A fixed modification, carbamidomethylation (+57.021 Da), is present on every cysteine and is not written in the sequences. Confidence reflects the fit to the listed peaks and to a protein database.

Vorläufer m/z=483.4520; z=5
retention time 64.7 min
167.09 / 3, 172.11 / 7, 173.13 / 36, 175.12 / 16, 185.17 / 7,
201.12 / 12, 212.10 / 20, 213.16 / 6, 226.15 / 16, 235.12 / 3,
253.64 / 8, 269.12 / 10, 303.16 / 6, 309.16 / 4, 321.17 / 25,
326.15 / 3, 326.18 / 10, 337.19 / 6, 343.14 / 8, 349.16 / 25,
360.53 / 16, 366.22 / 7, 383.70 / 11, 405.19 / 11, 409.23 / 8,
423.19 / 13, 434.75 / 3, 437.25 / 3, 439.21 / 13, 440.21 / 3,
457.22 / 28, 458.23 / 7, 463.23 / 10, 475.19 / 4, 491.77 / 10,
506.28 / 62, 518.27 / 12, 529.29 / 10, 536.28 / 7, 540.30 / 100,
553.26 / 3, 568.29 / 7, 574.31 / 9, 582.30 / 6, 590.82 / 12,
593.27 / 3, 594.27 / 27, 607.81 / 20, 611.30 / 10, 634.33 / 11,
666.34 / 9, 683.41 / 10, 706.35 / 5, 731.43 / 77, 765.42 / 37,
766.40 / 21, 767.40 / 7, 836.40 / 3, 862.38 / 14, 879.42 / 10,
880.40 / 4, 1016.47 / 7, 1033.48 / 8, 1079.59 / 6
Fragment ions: y1 +R = 175.12, y3 +PH = 409.23, y4 +P = 506.28, y4++ = 253.64, y6 +PK = 731.43, y6++ = 366.22, y7++ +H = 434.75, y9++ +GG = 491.77, y10 +P = 1079.59, y10++ = 540.30, y10+++ = 360.53, y11++ +T = 590.82, y12++ +S = 634.33, b6 = 611.30, b10 = 879.42, b10++ = 440.21, b12 +PG = 1033.48, y11-NH3++ = 582.30, b6-NH3 = 594.27, b10-NH3 = 862.38, internal-LS-CO = 173.13, internal-LS = 201.12, internal-PGG = 212.10, internal-PK = 226.15, internal-HP = 235.12, internal-PGGG = 269.12, internal-PGGP = 309.16, internal-PGGH = 349.16, internal-PGGGPG = 423.19, internal-PGGPK = 437.25, internal-PGGHPK = 574.31
Possible sequences:
1) [Carbamyl]-MPGGPKPGGGPGLSTPGGHPKPPHR (0.99)
PTMs: carbamylation on the N-terminus
Chemical formula: C105H165N35O29S
Cleavages seen: 12 of 24

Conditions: The sample was taken from Homo sapiens. Conditions of this sample: strain: LoVo. The protease here was trypsin. Ion dissociation was performed by HCD.